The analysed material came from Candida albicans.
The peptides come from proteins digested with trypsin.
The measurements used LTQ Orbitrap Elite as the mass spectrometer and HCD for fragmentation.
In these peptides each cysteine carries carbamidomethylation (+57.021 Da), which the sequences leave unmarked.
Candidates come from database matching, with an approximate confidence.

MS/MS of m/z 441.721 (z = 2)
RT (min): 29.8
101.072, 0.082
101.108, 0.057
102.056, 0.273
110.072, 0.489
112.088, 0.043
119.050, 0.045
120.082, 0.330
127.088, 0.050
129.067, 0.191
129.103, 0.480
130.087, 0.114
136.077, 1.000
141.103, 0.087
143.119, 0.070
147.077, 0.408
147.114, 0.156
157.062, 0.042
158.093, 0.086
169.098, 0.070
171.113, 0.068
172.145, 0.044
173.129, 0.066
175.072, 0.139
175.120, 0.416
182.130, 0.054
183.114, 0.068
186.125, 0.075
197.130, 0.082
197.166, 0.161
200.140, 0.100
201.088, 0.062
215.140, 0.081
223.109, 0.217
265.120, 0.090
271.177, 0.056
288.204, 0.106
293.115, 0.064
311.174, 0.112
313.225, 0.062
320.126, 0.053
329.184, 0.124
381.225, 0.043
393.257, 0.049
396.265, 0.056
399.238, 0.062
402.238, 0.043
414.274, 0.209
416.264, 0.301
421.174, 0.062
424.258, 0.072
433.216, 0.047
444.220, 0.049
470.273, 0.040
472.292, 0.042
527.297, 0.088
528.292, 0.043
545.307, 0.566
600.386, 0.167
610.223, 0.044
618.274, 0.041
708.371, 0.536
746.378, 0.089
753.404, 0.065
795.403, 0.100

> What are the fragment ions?
175.120 (y1) | 288.204 (y2) | 416.264 (y3) | 545.307 (y4) | 708.371 (y5) | 795.403 (y6) | 175.072 (b2) | 158.093 (y1-NH3) | 271.177 (y2-NH3) | 399.238 (y3-NH3) | 527.297 (y4-H2O) | 157.062 (b2-H2O) | 320.126 (b3-H2O) | 147.077 (a2) | 265.120 (internal YE-CO) | 293.115 (internal YE) | 421.174 (internal YEQ) | 101.072 (Q immonium) | 102.056 (E immonium) | 112.088 (R-NH3 immonium) | 136.077 (Y immonium)

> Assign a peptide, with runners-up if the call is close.
SSYEQIR
Estimated probability: 0.99

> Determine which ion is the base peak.
Peak m/z 136.077 -> Y immonium: the immonium ion of tyrosine.

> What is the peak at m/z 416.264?
The ion y3 accounts for m/z 416.264: the last 3 residues (QIR), charge 1+.